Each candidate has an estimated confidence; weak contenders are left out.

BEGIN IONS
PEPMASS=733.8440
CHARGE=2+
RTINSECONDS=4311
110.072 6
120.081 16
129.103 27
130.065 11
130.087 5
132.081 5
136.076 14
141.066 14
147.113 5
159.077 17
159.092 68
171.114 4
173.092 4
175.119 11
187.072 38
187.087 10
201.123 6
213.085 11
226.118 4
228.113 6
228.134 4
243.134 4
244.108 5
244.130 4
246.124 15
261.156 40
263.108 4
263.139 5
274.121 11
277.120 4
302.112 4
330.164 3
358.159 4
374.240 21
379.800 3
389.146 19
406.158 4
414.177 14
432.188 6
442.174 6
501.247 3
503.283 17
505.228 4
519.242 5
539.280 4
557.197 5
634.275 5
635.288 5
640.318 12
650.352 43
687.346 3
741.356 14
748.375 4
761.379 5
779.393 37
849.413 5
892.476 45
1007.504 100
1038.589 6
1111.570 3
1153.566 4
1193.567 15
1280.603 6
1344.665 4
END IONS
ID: ADSWDLEFEINK
Confidence in the match: 0.99
Alternative assignments: none close
Precursor error: +0.6 ppm
Protein: Collagen alpha-6(VI) chain (COL6A6, A6NMZ7)
Location: 481-492
Protein's organism: Homo sapiens
Neutral mass: 1465.673 Da
Annotated peaks: 120.081 (imm. F), 129.103 (y(1)-H2O), 130.087 (y(1)-NH3), 147.113 (y(1)), 159.077 (a(2)), 159.092 (imm. W), 187.072 (b(2)), 228.134 (IN internal), 243.134 (LE internal), 244.130 (y(2)-NH3), 246.124 (SW-CO internal), 261.156 (y(2)), 274.121 (SW internal), 277.120 (EF internal), 302.112 (WD internal), 358.159 (DLE internal), 374.240 (y(3)), 389.146 (DSW internal), 406.158 (EFE internal), 442.174 (b(4)-H2O), 503.283 (y(4)), 505.228 (DLEF internal), 519.242 (LEFE internal), 557.197 (b(5)-H2O), 650.352 (y(5)), 761.379 (y(6)-H2O), 779.393 (y(6)), 892.476 (y(7)), 1007.504 (y(8))

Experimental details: Sample from Homo sapiens. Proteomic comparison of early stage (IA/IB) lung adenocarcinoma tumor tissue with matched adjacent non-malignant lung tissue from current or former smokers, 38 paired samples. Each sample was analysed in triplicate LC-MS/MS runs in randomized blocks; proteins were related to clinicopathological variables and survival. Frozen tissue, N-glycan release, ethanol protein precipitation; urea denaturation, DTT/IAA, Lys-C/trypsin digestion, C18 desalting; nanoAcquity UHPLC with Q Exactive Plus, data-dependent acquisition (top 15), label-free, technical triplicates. These are HCD spectra.